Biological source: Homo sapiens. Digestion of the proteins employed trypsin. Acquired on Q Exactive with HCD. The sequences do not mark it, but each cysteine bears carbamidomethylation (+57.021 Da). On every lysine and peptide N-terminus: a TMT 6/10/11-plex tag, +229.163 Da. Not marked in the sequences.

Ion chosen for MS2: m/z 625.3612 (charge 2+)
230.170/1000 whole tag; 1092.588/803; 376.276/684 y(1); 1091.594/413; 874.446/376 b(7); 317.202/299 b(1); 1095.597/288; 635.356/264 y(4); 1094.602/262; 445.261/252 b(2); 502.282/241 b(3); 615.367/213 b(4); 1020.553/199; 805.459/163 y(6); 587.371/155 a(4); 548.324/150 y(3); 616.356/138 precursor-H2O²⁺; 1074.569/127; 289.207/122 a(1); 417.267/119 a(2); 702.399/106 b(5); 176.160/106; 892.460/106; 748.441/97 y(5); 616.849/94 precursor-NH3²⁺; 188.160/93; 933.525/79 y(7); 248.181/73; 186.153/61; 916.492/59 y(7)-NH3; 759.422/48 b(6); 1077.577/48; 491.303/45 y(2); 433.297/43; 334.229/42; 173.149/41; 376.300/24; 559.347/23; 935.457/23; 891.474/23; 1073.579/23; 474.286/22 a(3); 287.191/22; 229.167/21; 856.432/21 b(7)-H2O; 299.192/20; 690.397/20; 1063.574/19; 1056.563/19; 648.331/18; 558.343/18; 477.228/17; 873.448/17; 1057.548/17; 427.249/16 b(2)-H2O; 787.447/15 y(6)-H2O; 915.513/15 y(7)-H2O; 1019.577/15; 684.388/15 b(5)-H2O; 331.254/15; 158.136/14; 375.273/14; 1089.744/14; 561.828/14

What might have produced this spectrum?
SQGLSGDK, 0.99

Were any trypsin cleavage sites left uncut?
No.

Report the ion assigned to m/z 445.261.
Identity of m/z 445.261: b(2) - the first 2 residues (SQ), charge 1+.